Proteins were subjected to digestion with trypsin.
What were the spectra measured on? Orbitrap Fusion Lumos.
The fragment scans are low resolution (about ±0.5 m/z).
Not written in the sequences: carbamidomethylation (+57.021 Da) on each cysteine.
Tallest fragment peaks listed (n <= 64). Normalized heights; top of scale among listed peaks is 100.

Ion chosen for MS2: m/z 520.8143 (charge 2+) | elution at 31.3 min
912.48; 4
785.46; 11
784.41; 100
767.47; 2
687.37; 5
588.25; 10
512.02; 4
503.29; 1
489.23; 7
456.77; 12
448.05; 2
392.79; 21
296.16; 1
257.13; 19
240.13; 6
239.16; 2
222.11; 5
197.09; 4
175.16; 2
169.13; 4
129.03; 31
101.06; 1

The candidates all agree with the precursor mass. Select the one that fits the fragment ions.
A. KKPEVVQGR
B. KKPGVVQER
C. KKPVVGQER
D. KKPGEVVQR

(C)
The b and y ion matches total 7 for A, 7 for B, 9 for C and 7 for D.

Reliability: 99%
Fragment ions: {"784.41": "y7", "392.79": "y7²⁺", "257.13": "b2", "456.77": "y8²⁺", "785.46": "y7+i", "588.25": "y5", "489.23": "y4", "240.13": "b2-NH3", "687.37": "y6", "912.48": "y8", "512.02": "p-H2O²⁺", "175.16": "y1", "239.16": "b2-H2O", "767.47": "y7-NH3", "101.06": "a1"}